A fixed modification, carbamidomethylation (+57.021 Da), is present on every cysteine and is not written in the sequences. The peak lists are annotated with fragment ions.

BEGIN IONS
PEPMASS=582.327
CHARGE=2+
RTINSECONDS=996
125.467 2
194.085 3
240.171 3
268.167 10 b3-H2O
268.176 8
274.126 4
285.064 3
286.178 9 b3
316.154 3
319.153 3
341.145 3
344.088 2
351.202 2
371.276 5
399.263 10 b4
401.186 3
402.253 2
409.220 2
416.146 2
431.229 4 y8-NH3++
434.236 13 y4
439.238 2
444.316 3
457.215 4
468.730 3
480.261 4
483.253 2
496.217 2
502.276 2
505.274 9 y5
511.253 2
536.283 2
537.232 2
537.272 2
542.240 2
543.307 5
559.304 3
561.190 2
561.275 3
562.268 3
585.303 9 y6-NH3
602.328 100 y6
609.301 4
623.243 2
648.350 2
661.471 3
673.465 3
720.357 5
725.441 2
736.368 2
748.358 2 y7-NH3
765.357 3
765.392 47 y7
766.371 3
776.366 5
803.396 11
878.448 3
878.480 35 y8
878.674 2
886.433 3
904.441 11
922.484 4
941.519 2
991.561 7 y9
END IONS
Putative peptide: ATILYPATTGR (0.99)
Mods: none; Theoretical neutral mass: 1162.6346 Da; Explained intensity: 60%; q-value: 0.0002; From protein: 1-cys peroxiredoxin, putative (PBANKA_1228000, A0A509AMF7); Species: Plasmodium berghei; Measured neutral mass: 1162.639 Da; Residues the ladder does not order: A1-T2, T8-R11

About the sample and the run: Digest: trypsin. Note that the instrument was timsTOF Pro.